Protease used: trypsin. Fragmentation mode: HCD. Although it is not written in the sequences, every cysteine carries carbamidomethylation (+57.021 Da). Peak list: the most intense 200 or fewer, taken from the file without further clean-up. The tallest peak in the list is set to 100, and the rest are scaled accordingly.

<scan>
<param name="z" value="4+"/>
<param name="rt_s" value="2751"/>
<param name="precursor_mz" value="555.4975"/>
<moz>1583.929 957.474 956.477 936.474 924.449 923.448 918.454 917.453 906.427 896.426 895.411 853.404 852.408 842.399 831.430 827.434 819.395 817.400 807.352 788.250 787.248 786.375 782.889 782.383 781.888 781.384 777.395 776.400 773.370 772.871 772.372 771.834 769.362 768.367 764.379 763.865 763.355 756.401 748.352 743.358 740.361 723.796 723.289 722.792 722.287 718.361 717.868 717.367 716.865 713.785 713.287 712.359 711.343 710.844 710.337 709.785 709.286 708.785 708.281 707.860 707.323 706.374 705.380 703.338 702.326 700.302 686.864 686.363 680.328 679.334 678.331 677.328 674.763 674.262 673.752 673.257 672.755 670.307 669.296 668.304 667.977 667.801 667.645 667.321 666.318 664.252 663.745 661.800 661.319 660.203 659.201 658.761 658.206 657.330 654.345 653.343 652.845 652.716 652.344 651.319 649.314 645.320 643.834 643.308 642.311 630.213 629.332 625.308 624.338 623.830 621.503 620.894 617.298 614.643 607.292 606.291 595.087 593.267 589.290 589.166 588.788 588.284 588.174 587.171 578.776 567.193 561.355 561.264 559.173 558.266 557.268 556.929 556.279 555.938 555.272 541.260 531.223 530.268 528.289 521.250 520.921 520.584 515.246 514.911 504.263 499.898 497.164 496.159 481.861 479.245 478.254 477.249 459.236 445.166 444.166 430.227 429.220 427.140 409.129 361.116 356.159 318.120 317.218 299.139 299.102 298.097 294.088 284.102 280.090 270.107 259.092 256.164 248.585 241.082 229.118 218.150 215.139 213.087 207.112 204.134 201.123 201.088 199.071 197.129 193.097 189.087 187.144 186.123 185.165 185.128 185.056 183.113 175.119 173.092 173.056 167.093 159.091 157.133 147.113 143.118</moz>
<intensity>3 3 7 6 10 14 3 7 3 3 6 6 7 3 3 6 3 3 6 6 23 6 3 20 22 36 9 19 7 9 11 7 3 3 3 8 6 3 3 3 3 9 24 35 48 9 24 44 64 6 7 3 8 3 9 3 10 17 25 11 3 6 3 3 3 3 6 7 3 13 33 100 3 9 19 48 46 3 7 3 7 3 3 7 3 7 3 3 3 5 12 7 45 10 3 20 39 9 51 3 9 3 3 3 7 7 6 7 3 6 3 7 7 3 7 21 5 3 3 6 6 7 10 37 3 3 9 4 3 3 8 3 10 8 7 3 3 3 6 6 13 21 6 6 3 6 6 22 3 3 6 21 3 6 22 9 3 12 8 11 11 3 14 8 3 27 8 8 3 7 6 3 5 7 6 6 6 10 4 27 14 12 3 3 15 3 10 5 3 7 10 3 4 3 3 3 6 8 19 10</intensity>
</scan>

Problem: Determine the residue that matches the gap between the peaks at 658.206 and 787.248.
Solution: The step is 129.042; glutamate (E) has residue mass 129.043 and matches it.

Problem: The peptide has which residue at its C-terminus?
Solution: Lysine, written K.

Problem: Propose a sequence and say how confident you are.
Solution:
1. HCECAEEGTRNVVAECLGK, probability 99%

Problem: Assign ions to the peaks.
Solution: 677.328 y6; 716.865 y13++; 652.344 y12++; 722.287 b12++; 673.257 b11++ iso1; 672.755 b11++; 658.206 b5; 717.367 y13++ iso1; 652.845 y12++ iso1; 587.171 b4; 781.384 y14++; 722.792 b12++ iso1; 678.331 y6 iso1; 298.097 b2; 204.134 y2; 717.868 y13++ iso2; 723.289 b12++ iso2; 787.248 b6; 781.888 y14++ iso1; 606.291 y5; 477.249 y4; 782.383 y14++ iso2; 653.343 y12++ iso2; 776.400 y7; 147.113 y1; 317.218 y3; 679.334 y6 iso2; 201.088 internal AE; 427.140 b3; 361.116 internal ECA; 707.860 y13-H2O++; 772.372 y14-H2O++; 588.174 b4 iso1; 772.871 y14-H2O++ iso1; 723.796 b12++ iso3; 409.129 b3-H2O; 294.088 b4++; 713.287 b12-H2O++; 607.292 y5 iso1; 630.213 a5; 588.284 y5-H2O; 241.082 internal EE-H2O; 773.370 y14-H2O++ iso2; 788.250 b6 iso1; 478.254 y4 iso1; 713.785 b12-H2O++ iso1; 623.830 y11++; 259.092 internal EE; 186.123 y2-H2O; 782.889 y14++ iso3; 663.745 b11-H2O++; 299.102 b2 iso1; 559.173 a4; 624.338 y11++ iso1; 459.236 y4-H2O; 481.861 b12+++; 429.220 internal GTRN; 173.092 internal AE-CO; 643.834 y12-NH3++; 589.290 y5-H2O iso1

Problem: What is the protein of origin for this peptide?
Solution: Cullin-associated NEDD8-dissociated protein 1 (CAND1, Q86VP6), residues 939 to 957.

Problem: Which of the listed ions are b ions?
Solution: b2, b3, b4, b5, b6, b11 and b12.